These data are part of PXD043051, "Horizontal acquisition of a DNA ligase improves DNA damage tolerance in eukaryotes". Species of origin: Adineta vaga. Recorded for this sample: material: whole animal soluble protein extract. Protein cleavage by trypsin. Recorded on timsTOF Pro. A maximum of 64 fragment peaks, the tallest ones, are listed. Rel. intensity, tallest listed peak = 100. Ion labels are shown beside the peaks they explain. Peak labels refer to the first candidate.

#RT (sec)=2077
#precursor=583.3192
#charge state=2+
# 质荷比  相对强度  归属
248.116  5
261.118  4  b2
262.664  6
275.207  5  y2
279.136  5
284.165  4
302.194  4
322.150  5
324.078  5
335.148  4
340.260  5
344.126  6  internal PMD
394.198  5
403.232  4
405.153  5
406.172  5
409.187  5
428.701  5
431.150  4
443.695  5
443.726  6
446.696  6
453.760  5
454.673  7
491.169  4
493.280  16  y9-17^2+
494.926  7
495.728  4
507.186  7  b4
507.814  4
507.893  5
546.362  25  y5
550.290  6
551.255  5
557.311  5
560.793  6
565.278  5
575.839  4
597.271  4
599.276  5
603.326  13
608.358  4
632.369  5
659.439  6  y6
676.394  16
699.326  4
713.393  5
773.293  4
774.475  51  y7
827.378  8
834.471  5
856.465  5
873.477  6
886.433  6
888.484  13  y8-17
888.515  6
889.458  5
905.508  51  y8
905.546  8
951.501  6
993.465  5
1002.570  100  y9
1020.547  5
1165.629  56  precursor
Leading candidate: YPMDLGTIKK 99%
Mods: none | Share of listed intensity explained: 54% | Bond coverage: 6 of 9 | Residues whose order the peaks leave open: G6-I8